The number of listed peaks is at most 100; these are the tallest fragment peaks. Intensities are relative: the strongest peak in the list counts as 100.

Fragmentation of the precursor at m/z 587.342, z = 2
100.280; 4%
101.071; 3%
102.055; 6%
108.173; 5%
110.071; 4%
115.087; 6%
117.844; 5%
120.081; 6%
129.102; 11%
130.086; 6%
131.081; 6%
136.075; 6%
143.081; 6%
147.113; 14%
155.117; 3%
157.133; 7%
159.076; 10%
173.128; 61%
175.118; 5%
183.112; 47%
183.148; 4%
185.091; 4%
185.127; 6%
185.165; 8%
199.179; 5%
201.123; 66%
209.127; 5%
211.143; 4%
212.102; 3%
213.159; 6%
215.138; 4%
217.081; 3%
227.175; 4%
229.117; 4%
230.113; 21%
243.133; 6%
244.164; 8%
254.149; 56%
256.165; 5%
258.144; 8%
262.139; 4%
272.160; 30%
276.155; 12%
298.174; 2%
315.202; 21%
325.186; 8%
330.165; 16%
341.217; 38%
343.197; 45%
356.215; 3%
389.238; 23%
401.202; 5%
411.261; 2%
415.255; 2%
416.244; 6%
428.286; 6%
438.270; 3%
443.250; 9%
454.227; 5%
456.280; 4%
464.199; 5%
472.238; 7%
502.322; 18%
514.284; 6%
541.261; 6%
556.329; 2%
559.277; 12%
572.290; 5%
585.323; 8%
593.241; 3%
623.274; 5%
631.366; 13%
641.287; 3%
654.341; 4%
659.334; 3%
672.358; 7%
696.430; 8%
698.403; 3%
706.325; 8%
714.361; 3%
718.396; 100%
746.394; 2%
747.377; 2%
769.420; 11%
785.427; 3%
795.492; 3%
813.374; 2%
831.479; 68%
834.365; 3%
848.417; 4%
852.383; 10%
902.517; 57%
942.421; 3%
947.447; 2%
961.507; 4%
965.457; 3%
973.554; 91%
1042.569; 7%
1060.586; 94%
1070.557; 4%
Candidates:
1. ISAAISEILEK [99%]
Modified residues: none | Elemental formula: C52H92N12O18 | Precursor neutral mass: 1172.669 Da | Stretches of unproven order: none
Fragment assignments: y6 at 718.396, y10 at 1060.586, y9 at 973.554, y7 at 831.479, b2 at 201.123, a2 at 173.128, y8 at 902.517, b3-H2O at 254.149, b2-H2O at 183.112, b4 at 343.197, b3 at 272.160, y3 at 389.238, internal SAA at 230.113, a4 at 315.202, y4 at 502.322, internal ISE at 330.165, y1 at 147.113, y5 at 631.366, y2 at 276.155, y1-H2O at 129.102, internal SA at 159.076, y8-NH3 2+ at 443.250, b4-H2O at 325.186, a3 at 244.164, y2-H2O at 258.144, b7 at 672.358, internal AI-CO at 157.133, y10-H2O at 1042.569, internal EI at 243.133, y1-NH3 at 130.086, internal AA at 143.081, internal AA-CO at 115.087, y7 2+ at 416.244, Imm-E at 102.055, a5 at 428.286, internal AI at 185.127, internal SA-CO at 131.081, internal AAI at 256.165, internal AISE at 401.202, internal IL-CO at 199.179, b7-H2O at 654.341, internal EI-CO at 215.138, b5 at 456.280, internal IL at 227.175, internal SE at 217.081, internal SAA-H2O at 212.102, internal EIL at 356.215, b5-H2O at 438.270

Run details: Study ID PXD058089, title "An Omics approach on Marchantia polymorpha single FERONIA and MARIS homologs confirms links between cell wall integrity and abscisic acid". Sample species: Marchantia polymorpha. Sample details: run type: fraction series; material: thallus with rhizoids; pooled conditions: Tak-1, Tak-2, Mpfer-1, Mpmri-1; extract: strong cation exchange fractionation; fraction: SCX fraction 8. Protein digestion was performed with trypsin. Which instrument and fragmentation? Q Exactive Plus and HCD.